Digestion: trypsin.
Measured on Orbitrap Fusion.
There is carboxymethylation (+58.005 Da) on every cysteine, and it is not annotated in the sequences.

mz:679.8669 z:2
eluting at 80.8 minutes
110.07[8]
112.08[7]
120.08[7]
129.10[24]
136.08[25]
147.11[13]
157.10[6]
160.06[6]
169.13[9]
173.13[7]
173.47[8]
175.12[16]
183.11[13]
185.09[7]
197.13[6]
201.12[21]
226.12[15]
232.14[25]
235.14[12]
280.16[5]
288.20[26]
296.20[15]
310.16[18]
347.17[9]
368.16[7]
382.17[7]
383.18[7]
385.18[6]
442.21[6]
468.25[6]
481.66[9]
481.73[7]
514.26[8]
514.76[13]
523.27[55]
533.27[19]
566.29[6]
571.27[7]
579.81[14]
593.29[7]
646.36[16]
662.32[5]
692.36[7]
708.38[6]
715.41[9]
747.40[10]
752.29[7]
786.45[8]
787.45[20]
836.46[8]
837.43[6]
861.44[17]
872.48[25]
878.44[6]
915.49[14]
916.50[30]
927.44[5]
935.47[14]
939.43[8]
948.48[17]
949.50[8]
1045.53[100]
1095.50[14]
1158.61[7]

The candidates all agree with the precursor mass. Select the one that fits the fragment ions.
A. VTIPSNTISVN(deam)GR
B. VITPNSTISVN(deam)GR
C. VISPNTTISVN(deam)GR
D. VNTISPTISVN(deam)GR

(A)

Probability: 99%
Annotated peaks: internal PS-CO at 157.10, a(2) at 173.13, y(1) at 175.12, b(2)-H2O at 183.11, internal PS at 185.09, b(2) at 201.12, y(2) at 232.14, b(3)-H2O at 296.20, y(3) at 347.17, y(10)-H2O^2 at 514.26, y(10)^2 at 523.27, y(5) at 533.27, y(11)^2 at 579.81, y(6) at 646.36, y(7) at 747.40, y(8) at 861.44, y(9) at 948.48, y(10) at 1045.53, y(11) at 1158.61